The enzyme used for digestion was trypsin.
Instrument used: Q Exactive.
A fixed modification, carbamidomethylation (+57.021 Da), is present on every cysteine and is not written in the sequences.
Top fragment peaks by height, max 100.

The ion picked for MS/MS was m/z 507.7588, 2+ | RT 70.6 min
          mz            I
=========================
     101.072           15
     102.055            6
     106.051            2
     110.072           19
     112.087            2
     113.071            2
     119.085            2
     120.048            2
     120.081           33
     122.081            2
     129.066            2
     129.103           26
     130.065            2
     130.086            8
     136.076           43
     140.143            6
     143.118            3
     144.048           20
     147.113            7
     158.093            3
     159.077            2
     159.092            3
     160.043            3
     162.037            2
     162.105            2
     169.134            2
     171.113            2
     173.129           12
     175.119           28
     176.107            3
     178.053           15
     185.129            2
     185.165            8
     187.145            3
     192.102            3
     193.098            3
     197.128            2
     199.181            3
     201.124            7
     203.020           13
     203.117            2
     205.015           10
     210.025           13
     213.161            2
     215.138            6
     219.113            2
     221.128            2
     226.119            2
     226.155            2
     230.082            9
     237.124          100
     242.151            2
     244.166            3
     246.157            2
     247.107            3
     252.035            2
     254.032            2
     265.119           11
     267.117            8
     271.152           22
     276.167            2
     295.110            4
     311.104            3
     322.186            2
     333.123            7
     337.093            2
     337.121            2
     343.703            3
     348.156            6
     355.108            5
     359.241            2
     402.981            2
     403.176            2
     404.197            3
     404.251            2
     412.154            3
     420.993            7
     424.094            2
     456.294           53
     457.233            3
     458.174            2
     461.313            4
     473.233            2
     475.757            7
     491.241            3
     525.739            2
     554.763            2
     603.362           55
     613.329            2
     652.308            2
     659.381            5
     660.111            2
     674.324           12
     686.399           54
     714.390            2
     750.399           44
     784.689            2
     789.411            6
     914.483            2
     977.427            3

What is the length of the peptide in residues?
Its length is 8 residues.

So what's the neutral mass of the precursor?
1013.503 Da, found by subtracting 1.00728 from the m/z and multiplying the difference by 2.

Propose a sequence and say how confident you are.
TYM(ox)FPLAR
Confidence: 0.99

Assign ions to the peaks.
immonium R-NH3 at 112.087, immonium F at 120.081, immonium Y at 136.076, y1-NH3 at 158.093, y1 at 175.119, int LA at 185.129, a2 at 237.124, y2 at 246.157, b2-H2O at 247.107, b2 at 265.119, int M(ox)F-CO at 267.117, int M(ox)F at 295.110, int YM(ox) at 311.104, b3-CH4SO at 348.156, y3 at 359.241, b3 at 412.154, y4 at 456.294, y7(2+) at 457.233, int YM(ox)F at 458.174, parent-CH4SO(2+) at 475.757, y5 at 603.362, y6-CH4SO at 686.399, y6 at 750.399